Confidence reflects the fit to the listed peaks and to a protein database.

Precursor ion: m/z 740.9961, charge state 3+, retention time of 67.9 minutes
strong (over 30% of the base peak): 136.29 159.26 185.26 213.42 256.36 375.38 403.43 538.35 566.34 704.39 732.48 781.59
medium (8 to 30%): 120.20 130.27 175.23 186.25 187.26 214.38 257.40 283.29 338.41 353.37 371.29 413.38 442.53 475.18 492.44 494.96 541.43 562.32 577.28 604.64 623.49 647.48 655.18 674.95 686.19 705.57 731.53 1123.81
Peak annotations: immonium F (120.20), immonium Y (136.29), immonium W (159.26), y1 (175.23), y3 (375.38), b4 (492.44), b9 2+ (562.32), y5 (577.28), b6 (704.39), b6 M+1 (705.57), y7 (781.59), b9 (1123.81)
Possible peptides:
1. RGDYPDYQQWMGFSDSIR (prob. 99%)
Modifications: none
Theoretical neutral mass: 2219.9695 Da
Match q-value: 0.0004
Source protein: Gamma-crystallin A (Cryga, P04345)
Position in protein: 60-77
Precursor neutral mass: 2219.966 Da

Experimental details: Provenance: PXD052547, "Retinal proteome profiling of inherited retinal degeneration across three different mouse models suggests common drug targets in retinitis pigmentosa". In terms of species, the sample is from Mus musculus. The sample: material: retina; genotype: RhoP23H/WT heterozygous; health: retinitis pigmentosa model (autosomal dominant). For digestion, trypsin was used. Acquired on Orbitrap Fusion Lumos with HCD. Fragment tolerance: 0.5 m/z.